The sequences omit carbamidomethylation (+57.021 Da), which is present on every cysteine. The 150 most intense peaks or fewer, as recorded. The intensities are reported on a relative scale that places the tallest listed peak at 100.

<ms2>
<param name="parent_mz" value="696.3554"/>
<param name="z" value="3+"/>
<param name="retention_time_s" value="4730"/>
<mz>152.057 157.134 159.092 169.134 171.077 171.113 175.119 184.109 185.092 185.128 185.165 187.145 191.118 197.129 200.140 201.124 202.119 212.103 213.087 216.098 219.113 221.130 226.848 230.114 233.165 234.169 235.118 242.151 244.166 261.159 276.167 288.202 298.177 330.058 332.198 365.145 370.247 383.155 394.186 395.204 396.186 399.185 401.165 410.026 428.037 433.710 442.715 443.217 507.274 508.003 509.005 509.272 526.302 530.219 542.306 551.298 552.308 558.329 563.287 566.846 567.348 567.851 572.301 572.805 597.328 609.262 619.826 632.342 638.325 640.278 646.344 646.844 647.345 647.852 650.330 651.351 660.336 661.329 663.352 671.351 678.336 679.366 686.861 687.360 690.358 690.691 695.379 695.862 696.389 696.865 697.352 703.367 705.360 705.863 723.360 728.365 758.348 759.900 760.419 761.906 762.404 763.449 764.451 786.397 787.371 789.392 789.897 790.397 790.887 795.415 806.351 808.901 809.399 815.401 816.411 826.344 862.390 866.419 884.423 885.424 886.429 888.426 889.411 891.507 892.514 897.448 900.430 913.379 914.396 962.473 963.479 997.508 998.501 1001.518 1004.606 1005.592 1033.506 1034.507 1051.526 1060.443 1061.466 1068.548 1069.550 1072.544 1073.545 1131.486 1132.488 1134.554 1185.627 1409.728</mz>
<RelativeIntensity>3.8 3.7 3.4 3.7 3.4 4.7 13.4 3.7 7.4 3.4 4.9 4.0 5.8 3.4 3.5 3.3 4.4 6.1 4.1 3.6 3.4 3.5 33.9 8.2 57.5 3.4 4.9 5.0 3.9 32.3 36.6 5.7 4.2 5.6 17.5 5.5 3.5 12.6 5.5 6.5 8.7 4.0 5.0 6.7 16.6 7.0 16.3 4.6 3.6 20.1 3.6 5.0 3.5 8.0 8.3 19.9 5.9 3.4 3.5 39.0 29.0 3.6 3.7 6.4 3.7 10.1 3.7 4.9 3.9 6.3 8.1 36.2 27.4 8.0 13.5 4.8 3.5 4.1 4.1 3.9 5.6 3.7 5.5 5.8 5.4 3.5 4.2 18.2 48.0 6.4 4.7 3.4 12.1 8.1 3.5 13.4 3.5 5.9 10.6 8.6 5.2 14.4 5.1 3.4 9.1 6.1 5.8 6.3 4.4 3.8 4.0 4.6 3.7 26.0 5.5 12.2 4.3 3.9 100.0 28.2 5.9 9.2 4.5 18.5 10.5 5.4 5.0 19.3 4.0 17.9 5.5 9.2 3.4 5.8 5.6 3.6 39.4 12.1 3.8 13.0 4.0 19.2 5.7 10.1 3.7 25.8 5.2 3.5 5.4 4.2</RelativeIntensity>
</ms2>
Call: QTSTFLGNGIAIPHGTTDTR
Probability correct: 0.99
Not ruled out: none close
Modifications: none; Molecular formula: C89H143N27O31; Precursor mass error: +0.0 ppm; Backbone bonds with an ion: 10 of 19; Species: Escherichia coli; Precursor neutral mass: 2086.044 Da; Order not shown by the fragments: Q1-T2, S3-F5, G7-N8, G9-I10, H14-D18
Fragment annotation: y1 at 175.119 | y2 at 276.167 | y7 at 787.371 | y7^2 at 394.186 | y8 at 884.423 | y8^2 at 442.715 | y9 at 997.508 | y10 at 1068.548 | y12^2 at 619.826 | y14 at 1409.728 | y14^2 at 705.360 | y15^2 at 761.906 | b2 at 230.114 | y8-H2O at 866.419 | y8-H2O^2 at 433.710 | y10-NH3 at 1051.526 | b2-H2O at 212.103 | b2-NH3 at 213.087 | b4-NH3 at 401.165 | b6-H2O at 660.336 | b6-NH3 at 661.329 | b9-H2O at 888.426 | b9-NH3 at 889.411 | b10-H2O at 1001.518 | b11-H2O at 1072.544 | b12-H2O at 1185.627 | b18-H2O^2 at 897.448 | a2 at 202.119 | precursor-H2O^3 at 690.358 | int. GIA at 242.151 | int. PHGTTD at 609.262 | y8^2 M+1 at 443.217 | precursor-H2O^3 M+1 at 690.691 | y14^2 M+1 at 705.863 | y15^2 M+1 at 762.404 | y8 M+1 at 885.424 | y8 M+2 at 886.429 | y10 M+1 at 1069.550 | b11-H2O M+1 at 1073.545

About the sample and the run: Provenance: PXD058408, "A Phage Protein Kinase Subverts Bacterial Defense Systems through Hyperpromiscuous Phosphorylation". Biological source: Escherichia coli. Sample conditions: material: cells. Proteins were proteolysed with trypsin. Precursor fragmentation: HCD.